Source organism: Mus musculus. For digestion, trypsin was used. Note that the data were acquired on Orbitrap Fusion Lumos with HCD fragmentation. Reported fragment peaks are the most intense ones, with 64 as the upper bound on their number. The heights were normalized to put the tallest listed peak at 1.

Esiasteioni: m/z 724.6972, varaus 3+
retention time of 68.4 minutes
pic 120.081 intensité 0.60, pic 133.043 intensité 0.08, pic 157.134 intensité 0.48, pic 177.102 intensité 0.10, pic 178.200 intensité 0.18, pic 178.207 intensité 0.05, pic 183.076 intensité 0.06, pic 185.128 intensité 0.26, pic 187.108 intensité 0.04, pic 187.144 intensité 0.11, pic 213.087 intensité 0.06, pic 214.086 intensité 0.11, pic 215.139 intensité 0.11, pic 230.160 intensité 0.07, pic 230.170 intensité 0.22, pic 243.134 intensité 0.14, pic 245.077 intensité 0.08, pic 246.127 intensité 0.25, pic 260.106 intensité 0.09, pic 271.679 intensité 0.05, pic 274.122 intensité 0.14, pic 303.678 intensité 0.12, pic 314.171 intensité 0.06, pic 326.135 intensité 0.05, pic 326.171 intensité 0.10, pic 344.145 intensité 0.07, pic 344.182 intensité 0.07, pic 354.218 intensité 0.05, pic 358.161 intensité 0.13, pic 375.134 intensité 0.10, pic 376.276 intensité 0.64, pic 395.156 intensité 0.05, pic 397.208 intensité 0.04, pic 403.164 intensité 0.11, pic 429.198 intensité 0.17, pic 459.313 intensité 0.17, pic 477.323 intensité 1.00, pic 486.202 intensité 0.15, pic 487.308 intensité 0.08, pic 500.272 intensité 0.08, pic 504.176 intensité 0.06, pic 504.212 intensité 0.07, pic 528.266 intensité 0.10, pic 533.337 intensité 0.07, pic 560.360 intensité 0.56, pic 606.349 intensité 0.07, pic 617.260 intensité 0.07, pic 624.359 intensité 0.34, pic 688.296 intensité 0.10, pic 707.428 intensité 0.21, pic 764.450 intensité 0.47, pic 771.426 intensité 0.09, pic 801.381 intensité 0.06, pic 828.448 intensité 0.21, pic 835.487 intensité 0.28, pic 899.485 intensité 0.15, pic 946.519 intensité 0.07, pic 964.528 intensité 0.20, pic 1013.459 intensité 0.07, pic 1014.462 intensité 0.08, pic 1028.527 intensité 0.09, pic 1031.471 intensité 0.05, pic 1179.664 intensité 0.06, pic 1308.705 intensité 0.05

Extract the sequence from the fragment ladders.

Neutral mass 2171.070 Da (precursor m/z 724.6972, 3+).

y series, read from the C-terminus, starting from water plus a proton (19.018):
y1 376.276: +357.258 = K(+229.16)
y2 477.323: +101.047 = T
y3 624.359: +147.036 = M(+15.99)
y4 771.426: +147.067 = F
y5 828.448: +57.022 = G
y6 899.485: +71.037 = A
y7 1028.527: +129.042 = E
From the end of the y ladder to the whole peptide (MH+): 1143.55 = a stretch that the mass alone does not identify

b series | from N-terminus | start H+ (1.007):
b2 185.128: +184.121 = a gap that may be A + L/I (this step gives no order)
b3 314.171: +129.043 = E
b4 429.198: +115.027 = D
b5 528.266: +99.068 = V
b6 688.296: +160.030 = C(+57.02)
b7 801.381: +113.085 = L/I
b9 1031.471: +230.090 = a gap that may be E + T, or M + V (this step gives no order)

Given the precursor mass, the b ion at 1031.471 and the y ion at 1028.527 break bonds that are 113.09 apart: L/I

Putting the steps together: [gap 184.121]EDVC(cam)L[gap 230.090]LEAGFM(ox)TK(tmt). This is not a full sequence. Leu and Ile weigh the same, so both are written L.

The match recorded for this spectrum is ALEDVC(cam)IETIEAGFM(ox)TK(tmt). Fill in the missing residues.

AL accounts for the 184.121 gap (calc. 184.121).
ET accounts for the 230.090 gap (calc. 230.090).
Its calculated mass is 2171.069 Da, and the precursor gives 2171.070.

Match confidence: high, 99%
Fragment ions:
120.081  Imm-F
133.043  Imm-C(cam)
157.134  a2
185.128  b2
187.144  int. TI-CO
215.139  int. TI
230.160  y2-H2O^2+
230.170  intact tag
243.134  int. LE
245.077  int. ED
246.127  int. C(cam)I-CO
260.106  int. VC(cam)
274.122  int. C(cam)I
303.678  y3-H2O^2+
314.171  b3
326.135  int. EDV-H2O
326.171  int. IET-H2O
344.145  int. EDV
344.182  int. IET
358.161  int. LED
375.134  int. DVC(cam)
376.276  y1
403.164  int. C(cam)IE
429.198  b4
459.313  y2-H2O
477.323  y2
500.272  a5
504.176  int. EDVC(cam)
504.212  int. C(cam)IET
528.266  b5
560.360  y3-CH4SO
606.349  y3-H2O
624.359  y3
688.296  b6
707.428  y4-CH4SO
764.450  y5-CH4SO
771.426  y4
801.381  b7
828.448  y5
835.487  y6-CH4SO
899.485  y6
964.528  y7-CH4SO
1013.459  b9-H2O
1014.462  b9-H2O 13C
1028.527  y7
1031.471  b9